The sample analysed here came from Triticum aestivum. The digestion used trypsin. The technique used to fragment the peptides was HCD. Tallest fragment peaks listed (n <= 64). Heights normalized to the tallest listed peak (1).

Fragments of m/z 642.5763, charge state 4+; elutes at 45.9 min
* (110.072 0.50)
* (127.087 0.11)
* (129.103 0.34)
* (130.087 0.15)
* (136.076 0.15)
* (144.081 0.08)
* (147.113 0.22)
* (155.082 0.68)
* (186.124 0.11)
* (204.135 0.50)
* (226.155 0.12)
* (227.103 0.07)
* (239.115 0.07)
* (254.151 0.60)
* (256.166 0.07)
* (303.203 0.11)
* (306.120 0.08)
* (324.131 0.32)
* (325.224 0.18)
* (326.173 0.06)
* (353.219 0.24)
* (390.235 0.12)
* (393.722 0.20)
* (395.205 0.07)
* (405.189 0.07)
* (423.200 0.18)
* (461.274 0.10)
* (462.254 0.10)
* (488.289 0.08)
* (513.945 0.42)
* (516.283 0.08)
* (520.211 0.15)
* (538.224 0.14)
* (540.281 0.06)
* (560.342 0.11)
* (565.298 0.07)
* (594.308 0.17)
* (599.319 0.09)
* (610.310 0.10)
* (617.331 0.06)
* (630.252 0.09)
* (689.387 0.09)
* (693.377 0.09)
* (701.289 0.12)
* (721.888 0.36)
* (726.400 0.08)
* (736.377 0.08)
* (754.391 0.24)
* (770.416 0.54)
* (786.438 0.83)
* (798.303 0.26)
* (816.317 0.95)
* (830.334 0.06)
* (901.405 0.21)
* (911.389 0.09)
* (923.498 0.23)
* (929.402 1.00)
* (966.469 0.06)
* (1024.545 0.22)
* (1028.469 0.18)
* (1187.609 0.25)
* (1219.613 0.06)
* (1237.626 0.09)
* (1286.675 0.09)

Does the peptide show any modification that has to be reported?
The answer is no.

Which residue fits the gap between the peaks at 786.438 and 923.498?
Gap of 137.060 observed, consistent with residue mass 137.059 for histidine (H).

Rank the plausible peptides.
EGHVDYDLVPGVVYTHPEVASVGK [99%]

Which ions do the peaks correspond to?
147.113 -> y1 | 204.135 -> y2 | 303.203 -> y3 | 390.235 -> y4 | 461.274 -> y5 | 560.342 -> y6 | 689.387 -> y7 | 786.438 -> y8 | 393.722 -> y8++ | 923.498 -> y9 | 462.254 -> y9++ | 1024.545 -> y10 | 1187.609 -> y11 | 594.308 -> y11++ | 1286.675 -> y12 | 693.377 -> y13++ | 721.888 -> y14++ | 770.416 -> y15++ | 513.945 -> y15+++ | 1219.613 -> y23++ | 324.131 -> b3 | 423.200 -> b4 | 538.224 -> b5 | 701.289 -> b6 | 816.317 -> b7 | 929.402 -> b8 | 1028.469 -> b9 | 129.103 -> y1-H2O | 130.087 -> y1-NH3 | 186.124 -> y2-H2O | 306.120 -> b3-H2O | 405.189 -> b4-H2O | 520.211 -> b5-H2O | 798.303 -> b7-H2O | 911.389 -> b8-H2O | 395.205 -> a4 | 901.405 -> a8 | 127.087 -> internal PG-CO | 155.082 -> internal PG | 227.103 -> internal PE | 239.115 -> internal TH | 254.151 -> internal VPG | 256.166 -> internal GVV | 326.173 -> internal PEV | 353.219 -> internal VPGV | 516.283 -> internal PGVVY | 617.331 -> internal PGVVYT | 110.072 -> immonium H | 136.076 -> immonium Y

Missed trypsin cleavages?
Missed sites: 0.

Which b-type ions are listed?
b3, b4, b5, b6, b7, b8 and b9.

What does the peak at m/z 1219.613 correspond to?
The ion at m/z 1219.613 is y23++, corresponding to the last 23 residues (GHVDYDLVPGVVYTHPEVASVGK), charge 2+.